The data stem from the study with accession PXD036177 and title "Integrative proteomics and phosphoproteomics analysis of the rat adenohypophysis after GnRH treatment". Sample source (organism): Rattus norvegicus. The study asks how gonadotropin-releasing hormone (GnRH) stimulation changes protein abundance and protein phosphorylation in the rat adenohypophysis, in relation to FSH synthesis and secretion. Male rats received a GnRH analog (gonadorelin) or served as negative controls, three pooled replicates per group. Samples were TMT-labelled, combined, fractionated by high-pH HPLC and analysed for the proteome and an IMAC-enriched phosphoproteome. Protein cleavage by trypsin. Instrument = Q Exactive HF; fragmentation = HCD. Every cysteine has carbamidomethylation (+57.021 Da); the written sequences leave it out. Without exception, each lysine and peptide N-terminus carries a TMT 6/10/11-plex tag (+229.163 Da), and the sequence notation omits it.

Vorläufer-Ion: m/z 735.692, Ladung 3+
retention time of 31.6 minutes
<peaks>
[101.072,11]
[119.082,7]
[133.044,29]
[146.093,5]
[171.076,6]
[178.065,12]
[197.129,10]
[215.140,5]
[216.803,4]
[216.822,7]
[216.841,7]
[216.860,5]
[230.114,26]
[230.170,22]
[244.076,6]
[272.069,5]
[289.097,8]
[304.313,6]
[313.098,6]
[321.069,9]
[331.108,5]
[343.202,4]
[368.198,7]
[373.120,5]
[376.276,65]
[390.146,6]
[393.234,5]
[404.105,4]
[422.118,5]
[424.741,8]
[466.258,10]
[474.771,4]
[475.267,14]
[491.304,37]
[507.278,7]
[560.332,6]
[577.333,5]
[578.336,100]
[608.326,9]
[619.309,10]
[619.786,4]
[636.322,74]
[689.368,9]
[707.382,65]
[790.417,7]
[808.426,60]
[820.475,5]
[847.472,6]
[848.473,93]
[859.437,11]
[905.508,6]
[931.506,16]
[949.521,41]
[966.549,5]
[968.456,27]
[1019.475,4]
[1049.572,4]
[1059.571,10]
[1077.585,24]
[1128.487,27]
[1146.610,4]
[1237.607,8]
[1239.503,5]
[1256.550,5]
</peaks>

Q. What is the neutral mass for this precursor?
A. 2204.054 Da, where the mass equals 3 times (m/z − 1.00728).

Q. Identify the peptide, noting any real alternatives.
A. YNEVLTQCCTESDK
Match probability: 99%
Close rivals: none in contention

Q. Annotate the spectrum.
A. {"y(1)": 376.276, "y(2)": 491.304, "y(3)": 578.336, "y(4)": 707.382, "y(5)": 808.426, "y(6)": 968.456, "y(7)": 1128.487, "y(8)": 1256.550, "b(1)": 393.234, "b(2)": 507.278, "b(3)": 636.322, "b(5)": 848.473, "b(6)": 949.521, "b(7)": 1077.585, "b(8)": 1237.607, "y(4)-H2O": 689.368, "y(5)-H2O": 790.417, "b(6)-H2O": 931.506, "b(7)-H2O": 1059.571, "a(3)": 608.326, "a(5)": 820.475, "int(LT-H2O)": 197.129, "int(LT)": 215.140, "int(TQ)": 230.114, "int(QC)": 289.097, "int(CC)": 321.069, "int(TQC)": 390.146, "int(CCT-H2O)": 404.105, "int(CCT)": 422.118, "immonium Q": 101.072, "immonium C(cam)": 133.044, "intact tag": 230.170}

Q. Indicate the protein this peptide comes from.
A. Albumin (Alb, P02770), residues 185 to 198.

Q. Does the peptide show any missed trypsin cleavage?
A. Count: 0.